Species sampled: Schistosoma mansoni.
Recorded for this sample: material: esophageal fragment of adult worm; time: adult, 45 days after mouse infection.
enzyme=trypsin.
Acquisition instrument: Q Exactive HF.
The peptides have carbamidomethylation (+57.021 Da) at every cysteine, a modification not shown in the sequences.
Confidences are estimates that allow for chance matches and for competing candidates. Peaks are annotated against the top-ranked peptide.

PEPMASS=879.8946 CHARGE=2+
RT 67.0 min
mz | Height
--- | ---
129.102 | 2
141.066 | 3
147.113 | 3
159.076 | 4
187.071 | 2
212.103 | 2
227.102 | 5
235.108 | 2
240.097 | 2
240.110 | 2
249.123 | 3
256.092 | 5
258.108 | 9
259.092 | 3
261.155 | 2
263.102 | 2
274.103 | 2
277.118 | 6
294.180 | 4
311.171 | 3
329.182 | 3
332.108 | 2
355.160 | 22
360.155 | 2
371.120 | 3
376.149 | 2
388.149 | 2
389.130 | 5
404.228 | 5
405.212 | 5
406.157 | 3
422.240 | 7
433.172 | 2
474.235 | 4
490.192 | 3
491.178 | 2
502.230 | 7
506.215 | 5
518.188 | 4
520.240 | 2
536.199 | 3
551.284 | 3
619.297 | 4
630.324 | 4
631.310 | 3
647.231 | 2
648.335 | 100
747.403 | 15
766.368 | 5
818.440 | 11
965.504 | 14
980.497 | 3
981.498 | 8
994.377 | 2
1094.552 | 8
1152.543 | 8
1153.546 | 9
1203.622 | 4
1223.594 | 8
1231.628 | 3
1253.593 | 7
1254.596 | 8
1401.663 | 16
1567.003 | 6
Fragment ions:
y1-H2O 129.10
b2-H2O 141.07
y1 147.11
b2 159.08
internal PE 227.10
internal DF-CO 235.11
internal FE-CO 249.12
b3-H2O 256.09
internal EE 259.09
internal DF 263.10
b3 274.10
internal FE 277.12
y2 294.18
internal TDD 332.11
internal PEQ 355.16
b4-H2O 371.12
b4 389.13
y3-H2O 404.23
y3-NH3 405.21
y3 422.24
internal PEQF 502.23
b5-H2O 518.19
b5 536.20
y4 551.28
y5-H2O 630.32
y5-NH3 631.31
b6-H2O 647.23
y5 648.34
y6 747.40
y7 818.44
y8 965.50
b9-H2O 994.38
y9 1094.55
y10 1223.59
Best hit: GTDDFEEFAVPEQFK
Match confidence: 0.99
Modified residues: none
Molecular formula: C80H111N17O28
Precursor mass error: -2.2 ppm
Share of listed intensity explained: 67%
Cleavages seen: 13 of 14
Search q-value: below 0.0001
Protein: Adenylyl cyclase-associated protein (G4LVI8)
Protein positions: 448-462
Observed mass: 1757.775 Da
Residues the ladder does not order: G1-T2
Apparently also in the isolation window: EGAVFTGDTLFLGGCGR, charge 2, m/z 878.92; its peaks: b2 187.07, b3 258.11, y5 506.22, y6 619.30, y7 766.37, y9 980.50, y11 1152.54, y12 1253.59